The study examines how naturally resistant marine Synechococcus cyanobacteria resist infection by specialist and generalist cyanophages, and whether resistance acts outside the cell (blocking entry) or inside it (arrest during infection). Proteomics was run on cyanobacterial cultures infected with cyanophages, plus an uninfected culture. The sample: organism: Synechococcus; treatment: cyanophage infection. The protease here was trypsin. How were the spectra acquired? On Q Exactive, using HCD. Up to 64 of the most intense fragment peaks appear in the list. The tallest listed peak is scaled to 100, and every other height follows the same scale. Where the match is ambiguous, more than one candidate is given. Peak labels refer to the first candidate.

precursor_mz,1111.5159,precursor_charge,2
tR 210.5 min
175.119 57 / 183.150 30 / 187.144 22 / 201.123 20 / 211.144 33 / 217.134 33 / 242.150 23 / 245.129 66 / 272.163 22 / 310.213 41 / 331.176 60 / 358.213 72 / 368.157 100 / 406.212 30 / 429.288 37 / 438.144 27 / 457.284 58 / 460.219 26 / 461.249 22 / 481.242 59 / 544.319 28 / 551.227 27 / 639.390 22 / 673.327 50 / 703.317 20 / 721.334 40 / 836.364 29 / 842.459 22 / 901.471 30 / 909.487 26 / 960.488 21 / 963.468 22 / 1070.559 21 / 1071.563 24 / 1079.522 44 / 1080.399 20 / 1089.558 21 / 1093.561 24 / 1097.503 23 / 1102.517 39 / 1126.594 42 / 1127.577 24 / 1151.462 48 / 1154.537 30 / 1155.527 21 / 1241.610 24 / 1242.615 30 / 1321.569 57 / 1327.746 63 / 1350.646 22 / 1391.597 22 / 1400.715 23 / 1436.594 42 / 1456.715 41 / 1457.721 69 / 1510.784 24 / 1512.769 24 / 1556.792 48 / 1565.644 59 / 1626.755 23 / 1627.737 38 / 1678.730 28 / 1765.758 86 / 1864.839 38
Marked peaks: 217.134: a2 | 242.150: int. GLA | 245.129: b2 | 310.213: int. PIV | 331.176: y2-H2O | 358.213: b3 | 406.212: y3 | 429.288: a4 | 457.284: b4 | 544.319: b5 | 639.390: b6-H2O | 703.317: y5-H2O | 721.334: y5 | 836.364: y6 | 901.471: b8 | 1071.563: b10 | 1102.517: parent-H2O 2+ | 1151.462: y9 | 1321.569: y11 | 1436.594: y12 | 1565.644: y13 | 1678.730: y14 | 1765.758: y15 | 1864.839: y16
Ranking:
1. FPIVSIEDGLAEDDWEGW[+15.9949]K - leaning, 70%